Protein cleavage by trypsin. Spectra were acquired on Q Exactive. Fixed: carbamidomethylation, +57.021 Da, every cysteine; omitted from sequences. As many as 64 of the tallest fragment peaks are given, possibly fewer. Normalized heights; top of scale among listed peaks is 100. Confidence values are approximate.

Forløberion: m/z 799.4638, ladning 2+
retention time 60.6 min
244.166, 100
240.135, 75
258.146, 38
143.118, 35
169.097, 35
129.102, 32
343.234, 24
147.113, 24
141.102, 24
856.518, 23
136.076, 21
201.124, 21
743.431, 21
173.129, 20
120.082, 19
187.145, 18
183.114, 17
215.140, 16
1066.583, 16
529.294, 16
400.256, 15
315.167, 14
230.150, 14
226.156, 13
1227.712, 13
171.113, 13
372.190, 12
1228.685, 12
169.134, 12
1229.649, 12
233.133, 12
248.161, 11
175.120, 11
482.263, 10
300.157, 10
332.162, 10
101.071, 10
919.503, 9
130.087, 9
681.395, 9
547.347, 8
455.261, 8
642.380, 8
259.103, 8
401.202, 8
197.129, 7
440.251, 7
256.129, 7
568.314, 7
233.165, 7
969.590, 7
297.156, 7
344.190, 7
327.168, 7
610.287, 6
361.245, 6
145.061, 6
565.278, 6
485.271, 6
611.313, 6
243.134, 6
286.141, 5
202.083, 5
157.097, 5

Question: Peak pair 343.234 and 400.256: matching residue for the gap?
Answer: The gap equals 57.022 and corresponds to glycine (G), which has a residue mass of 57.021.

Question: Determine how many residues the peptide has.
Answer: Length: 16 residues.

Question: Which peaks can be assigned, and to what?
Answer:
147.113: y1
244.166: y2
343.234: y3
400.256: y4
529.294: y5
642.380: y6
743.431: y7
856.518: y8
969.590: y9
1227.712: y12
201.124: b2
258.146: b3
129.102: y1-H2O
130.087: y1-NH3
226.156: y2-H2O
183.114: b2-H2O
240.135: b3-H2O
611.313: b7-H2O
173.129: a2
230.150: a3
143.118: internal-GI-CO
145.061: internal-SG
157.097: internal-GV
169.134: internal-VP-CO
171.113: internal-GI
187.145: internal-LT-CO
197.129: internal-VP
202.083: internal-SN
215.140: internal-LT
243.134: internal-IE
259.103: internal-GSN
286.141: internal-EGV
297.156: internal-SNI-H2O
300.157: internal-IEG
315.167: internal-SNI
372.190: internal-IGSN
401.202: internal-TIEG

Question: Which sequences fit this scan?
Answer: ISGIGSNILTIEGVPK (99%)
Likely co-fragmented peptide: ISPAYFDTGVSVLTK, 2+, precursor 799.43. Ions: y2 248.161, y3 361.245, y5 547.347, y10 1066.583, y11 1229.649